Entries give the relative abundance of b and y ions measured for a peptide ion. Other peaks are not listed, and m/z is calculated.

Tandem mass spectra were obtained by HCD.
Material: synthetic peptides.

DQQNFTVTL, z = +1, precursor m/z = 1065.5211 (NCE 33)
233.150 140 y2
244.093 909 b2
332.218 10 y3
372.151 749 b3
433.266 20 y4
486.194 779 b4
633.263 999 b5
734.310 170 b6
833.379 70 b7
934.427 40 b8

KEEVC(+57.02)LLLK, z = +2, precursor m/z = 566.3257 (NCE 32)
147.113 628 y1
258.145 114 b2
260.197 556 y2
323.647 71 b5^2
373.281 214 y3
380.189 43 b6^2
436.731 14 b7^2
486.256 128 b4
486.365 114 y4
646.286 200 b5
646.396 271 y5
745.464 271 y6
759.371 457 b6
872.455 528 b7
874.507 784 y7
985.539 257 b8
1003.549 999 y8

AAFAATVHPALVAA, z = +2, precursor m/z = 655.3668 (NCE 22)
143.081 100 b2
161.092 899 y2
260.160 190 y3
290.150 450 b3
361.187 430 b4
373.245 30 y4
432.224 290 b5
469.248 40 b10^2
475.277 20 y10^2
525.790 410 b11^2
533.272 90 b6
541.334 120 y6
575.324 999 b12^2
584.330 180 y12^2
610.843 879 b13^2
632.340 40 b7
678.393 120 y7
769.399 130 b8
777.462 110 y8
878.509 330 y9
937.489 60 b10
949.547 380 y10
1020.584 200 y11
1050.573 519 b11
1149.641 739 b12
1167.652 60 y12

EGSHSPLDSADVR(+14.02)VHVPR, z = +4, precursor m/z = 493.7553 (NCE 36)
175.119 70 y1
272.172 120 y2
274.103 20 b3
292.856 10 y7^3
371.240 50 y3
389.246 30 y6^2
411.162 10 b4
438.780 999 y7^2
496.293 310 y8^2
498.194 40 b5
508.299 70 y4
531.812 190 y9^2
575.328 420 y10^2
607.367 60 y5
632.841 569 y11^2
689.383 60 y12^2
737.910 30 y13^2

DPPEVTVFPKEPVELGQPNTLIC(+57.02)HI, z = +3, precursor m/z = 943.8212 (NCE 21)
213.087 190 b2
269.161 50 y2
310.140 50 b3
429.191 110 y3
439.182 140 b4
484.255 400 y8^2
538.251 290 b5
542.276 90 y4
548.284 90 y9^2
576.795 50 y10^2
633.337 120 y11^2
639.298 120 b6
655.360 50 y5
697.858 30 y12^2
718.377 70 b13^2
738.367 220 b7
756.407 20 y6
782.898 140 b14^2
795.919 110 y14^2
839.440 280 b15^2
867.951 160 b16^2
870.450 30 y7
885.435 300 b8
931.980 689 b17^2
967.503 999 y8
973.014 310 y17^2
980.507 20 b18^2
1046.548 310 y18^2
1095.562 60 y9
1096.083 200 y19^2
1144.594 30 b21^2
1146.606 340 y20^2
1152.583 210 y10
1196.141 100 y21^2
1201.136 30 b22^2
1239.626 30 b11
1260.662 50 y22^2
1265.667 40 y11
1309.188 170 y23^2

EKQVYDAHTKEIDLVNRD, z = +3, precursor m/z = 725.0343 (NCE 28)
134.045 77 y1
258.145 154 b2
386.203 269 b3
404.189 77 y3
485.272 77 b4
486.233 38 b8^2
503.257 115 y4
551.299 77 y9^2
600.804 38 b10^2
601.822 115 y10^2
616.341 269 y5
648.335 38 b5
665.325 77 b11^2
670.352 192 y11^2
705.870 500 y12^2
721.867 77 b12^2
731.368 346 y6
763.384 307 y13^2
779.381 115 b13^2
844.452 192 y7
844.916 884 y14^2
885.457 115 b15^2
894.450 922 y15^2
958.479 999 y16^2
971.458 115 b8
973.495 269 y8
1101.590 154 y9
1202.638 115 y10

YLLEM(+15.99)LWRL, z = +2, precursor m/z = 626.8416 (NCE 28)
132.102 20 y1
277.155 569 b2
288.203 180 y2
390.239 80 b3
432.226 40 y6^2
474.282 180 y3
488.768 170 y7^2
519.281 30 b4
545.310 50 y8^2
587.366 70 y4
734.402 250 y5
779.401 50 b6
863.444 500 y6
976.528 999 y7
1089.613 90 y8

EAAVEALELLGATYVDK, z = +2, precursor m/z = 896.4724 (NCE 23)
147.113 50 y1
201.087 40 b2
262.140 190 y2
272.124 170 b3
361.208 70 y3
371.193 160 b4
500.235 120 b5
524.271 160 y4
571.272 170 b6
625.319 150 y5
684.356 200 b7
696.356 210 y6
753.378 999 y7
813.399 200 b8
866.462 370 y8
926.483 360 b9
979.546 290 y9
1039.567 260 b10
1096.589 90 b11
1108.589 400 y10
1167.626 50 b12
1221.672 310 y11
1268.673 40 b13
1292.710 270 y12
1421.752 340 y13
1520.821 70 y14
1530.805 40 b15
1591.858 20 y15

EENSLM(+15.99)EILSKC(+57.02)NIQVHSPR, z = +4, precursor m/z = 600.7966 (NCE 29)
175.119 91 y1
248.635 68 y4^2
259.092 136 b2
272.172 79 y2
298.169 57 y5^2
359.204 170 y3
413.552 79 y10^3
442.563 170 y11^3
480.258 204 y12^3
496.263 352 y4
517.952 159 y13^3
555.777 170 y9^2
560.966 329 y14^3
595.331 295 y5
609.978 999 y15^3
619.825 125 y10^2
647.673 420 y16^3
663.341 568 y11^2
676.684 409 y17^3
714.698 193 y18^3
719.883 613 y12^2
723.390 307 y6
742.689 102 b19^3
776.425 216 y13^2
840.946 307 y14^2
914.464 216 y15^2

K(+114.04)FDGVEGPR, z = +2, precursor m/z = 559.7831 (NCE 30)
175.119 20 y1
272.172 30 y2
329.193 240 y3
390.214 130 b2
458.236 180 y4
505.241 110 b3
557.304 50 y5
562.262 10 b4
614.326 400 y6
661.330 50 b5
729.353 999 y7
790.373 50 b6
876.421 420 y8

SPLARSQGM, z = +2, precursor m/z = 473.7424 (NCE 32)
150.058 150 y1
185.092 280 b2
207.080 100 y2
263.161 10 b5^2
298.176 50 b3
369.213 20 b4
381.700 20 y7^2
430.226 390 y8^2
525.314 60 b5
578.271 180 y5
612.346 30 b6
649.309 909 y6
740.405 80 b7
762.393 999 y7
797.426 70 b8
859.445 90 y8

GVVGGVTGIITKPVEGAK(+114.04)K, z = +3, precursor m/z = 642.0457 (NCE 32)
147.113 60 y1
157.097 380 b2
256.166 110 b3
313.187 90 b4
370.208 70 b5
389.251 130 y2
421.740 50 y7^2
460.288 30 y3
469.277 30 b6
485.788 60 y8^2
517.309 150 y4
536.311 50 y9^2
592.854 170 y10^2
646.352 130 y5
649.396 90 y11^2
677.906 240 y12^2
728.430 589 y13^2
740.430 10 b9
745.420 40 y6
777.964 100 y14^2
806.475 320 y15^2
834.986 999 y16^2
842.473 939 y7
884.520 380 y17^2
970.568 190 y8
1071.616 380 y9
1184.700 290 y10
1297.784 40 y11
1354.805 80 y12
1455.853 30 y13

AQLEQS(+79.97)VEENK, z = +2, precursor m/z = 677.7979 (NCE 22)
147.113 160 y1
200.103 869 b2
261.156 160 y2
313.187 300 b3
390.198 140 y3
442.230 230 b4
519.241 350 y4
570.288 70 b5
578.250 330 y9^2
618.309 310 y5
642.279 80 y10^2
737.287 70 b6
785.308 160 y6
913.366 130 y7
1042.409 300 y8
1094.440 90 b9
1155.493 999 y9